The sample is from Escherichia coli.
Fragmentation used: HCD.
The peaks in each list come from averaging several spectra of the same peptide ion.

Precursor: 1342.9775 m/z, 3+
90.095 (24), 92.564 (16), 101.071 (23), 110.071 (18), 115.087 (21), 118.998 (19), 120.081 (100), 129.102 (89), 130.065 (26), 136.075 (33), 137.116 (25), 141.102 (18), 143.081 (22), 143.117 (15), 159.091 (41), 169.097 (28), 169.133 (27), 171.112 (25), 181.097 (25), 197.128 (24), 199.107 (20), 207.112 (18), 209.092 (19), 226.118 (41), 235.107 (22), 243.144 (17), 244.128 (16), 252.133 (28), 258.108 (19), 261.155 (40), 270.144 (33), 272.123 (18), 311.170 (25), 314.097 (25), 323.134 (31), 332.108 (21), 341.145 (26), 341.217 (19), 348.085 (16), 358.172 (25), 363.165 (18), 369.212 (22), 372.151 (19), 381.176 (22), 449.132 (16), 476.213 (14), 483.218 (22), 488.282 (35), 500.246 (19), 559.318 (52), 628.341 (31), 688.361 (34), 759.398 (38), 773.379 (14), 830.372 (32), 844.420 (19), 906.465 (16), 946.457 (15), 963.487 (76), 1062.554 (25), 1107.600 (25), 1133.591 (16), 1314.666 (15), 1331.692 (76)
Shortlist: {"AADNKKPVNSWTCEDFLAVDESFQPTAVGFAEALNNK": "90%"}
PTMs: none | Intensity explained: 78% | Bond coverage: 16 of 36 | From protein: Acid stress chaperone HdeA (hdeA, P0AES9) | Residues: 27-63 | Organism: Escherichia coli
Marked peaks: 101.071 -> Q immonium, 115.087 -> a2, 120.081 -> F immonium, 129.102 -> y1-H2O, 143.081 -> b2, 143.117 -> internal AV-CO, 159.091 -> W immonium, 169.133 -> internal PV-CO, 171.112 -> internal AV, 181.097 -> internal PT-H2O, 197.128 -> internal PV, 199.107 -> internal PT, 207.112 -> internal SF-CO, 226.118 -> internal QP, 235.107 -> internal SF, 243.144 -> y2-H2O, 244.128 -> y2-NH3, 252.133 -> internal PTA-H2O, 258.108 -> b3, 261.155 -> y2, 270.144 -> internal PTA, 272.123 -> internal AEA, 311.170 -> internal PVN, 314.097 -> internal DES-H2O, 332.108 -> internal DES, 348.085 -> internal CED, 358.172 -> y3-NH3, 363.165 -> internal SFQ, 369.212 -> internal PTAV, 372.151 -> b4, 449.132 -> internal TCED, 483.218 -> b5-NH3, 488.282 -> y4, 500.246 -> b5, 559.318 -> y5, 628.341 -> b6, 688.361 -> y6, 759.398 -> y7, 830.372 -> b15^2, 906.465 -> y8, 946.457 -> y9-NH3, 963.487 -> y9, 1062.554 -> y10, 1133.591 -> y11, 1314.666 -> y13-NH3, 1331.692 -> y13